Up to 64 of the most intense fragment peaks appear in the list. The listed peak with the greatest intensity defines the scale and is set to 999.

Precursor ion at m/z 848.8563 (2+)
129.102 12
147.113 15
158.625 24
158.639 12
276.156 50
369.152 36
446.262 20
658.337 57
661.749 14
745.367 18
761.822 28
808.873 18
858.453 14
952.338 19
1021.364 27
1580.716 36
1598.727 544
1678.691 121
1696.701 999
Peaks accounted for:
mz,ion
129.102,y1-H2O
147.113,y1
276.156,y2
369.152,b4
446.262,y4
658.337,y6
661.749,b13++
745.367,y7
761.822,y14++
858.453,y8
952.338,b9
1021.364,b10-H2O
1696.701,precursor
Leading candidate: SSGHS(ph)SSELSPDAVEK
Est. probability: 35%
Lower-ranked matches: SSGHSSS(ph)ELSPDAVEK 25%; SSGHSS(ph)SELSPDAVEK 25%
The peaks do not settle the modification site.
Taxon: Homo sapiens; Precursor neutral mass: 1695.698 Da

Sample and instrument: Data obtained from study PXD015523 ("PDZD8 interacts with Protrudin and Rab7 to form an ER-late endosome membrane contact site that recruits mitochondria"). Sample source (organism): Homo sapiens. Sample details: strain: HCT116; material: cells; treatment: DSP crosslinking; extract: immunoprecipitation, on-bead tryptic digest. The protease here was trypsin. Acquisition instrument: Q Exactive Plus. The software merged each recognised isotope cluster into one peak at charge 1.